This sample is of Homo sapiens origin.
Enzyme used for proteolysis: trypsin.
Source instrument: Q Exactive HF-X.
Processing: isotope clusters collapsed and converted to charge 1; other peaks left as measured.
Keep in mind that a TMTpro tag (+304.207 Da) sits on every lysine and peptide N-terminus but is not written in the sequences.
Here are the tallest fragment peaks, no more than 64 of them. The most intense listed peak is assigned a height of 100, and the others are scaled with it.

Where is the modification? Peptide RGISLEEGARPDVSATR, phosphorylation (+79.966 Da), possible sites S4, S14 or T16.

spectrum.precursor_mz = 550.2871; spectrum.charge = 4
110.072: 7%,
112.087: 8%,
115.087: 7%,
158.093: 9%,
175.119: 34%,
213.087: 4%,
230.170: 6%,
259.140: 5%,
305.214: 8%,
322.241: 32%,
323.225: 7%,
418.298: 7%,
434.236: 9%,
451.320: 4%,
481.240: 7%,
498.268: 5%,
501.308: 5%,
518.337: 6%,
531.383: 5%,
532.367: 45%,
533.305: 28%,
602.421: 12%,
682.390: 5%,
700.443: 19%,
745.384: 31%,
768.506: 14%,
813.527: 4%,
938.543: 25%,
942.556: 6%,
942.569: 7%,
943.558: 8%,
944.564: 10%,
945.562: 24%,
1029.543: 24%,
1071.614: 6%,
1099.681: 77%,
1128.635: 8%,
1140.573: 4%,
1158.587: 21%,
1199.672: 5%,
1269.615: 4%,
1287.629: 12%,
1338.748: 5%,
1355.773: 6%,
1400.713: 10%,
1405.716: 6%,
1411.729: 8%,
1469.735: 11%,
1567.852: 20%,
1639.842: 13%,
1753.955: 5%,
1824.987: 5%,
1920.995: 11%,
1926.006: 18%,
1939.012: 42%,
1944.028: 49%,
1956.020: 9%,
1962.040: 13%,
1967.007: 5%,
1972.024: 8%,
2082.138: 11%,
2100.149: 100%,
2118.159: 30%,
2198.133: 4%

Modified at S4: RGIS[Phospho]LEEGARPDVSATR. Take y5 at 533.305, y7 at 745.384 and y10 at 1029.543: this evidence fits S4 and not S14. The signal assigned to y5 at 533.305, y7 at 745.384 and y10 at 1029.543 is compatible with S4 and not with T16.

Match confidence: high, 99%
Fragment matches: 112.087 (immonium R-NH3), 158.093 (y1-NH3), 175.119 (y1), 259.140 (y2-NH3), 305.214 (intact tag), 434.236 (y4), 501.308 (b2-NH3), 518.337 (b2), 533.305 (y5), 700.443 (b4-H3PO4), 745.384 (y7), 813.527 (b5-H3PO4), 942.569 (b6-H3PO4), 1029.543 (y10), 1071.614 (b7-H3PO4), 1128.635 (b8-H3PO4), 1140.573 (y11-H2O), 1158.587 (y11), 1199.672 (b9-H3PO4), 1269.615 (y12-H2O), 1287.629 (y12), 1355.773 (b10-H3PO4), 1400.713 (y13), 1469.735 (y14-H3PO4), 1567.852 (b12-H3PO4), 1639.842 (y16-H3PO4), 1753.955 (b14-H3PO4), 1824.987 (b15-H3PO4), 2198.133 (parent)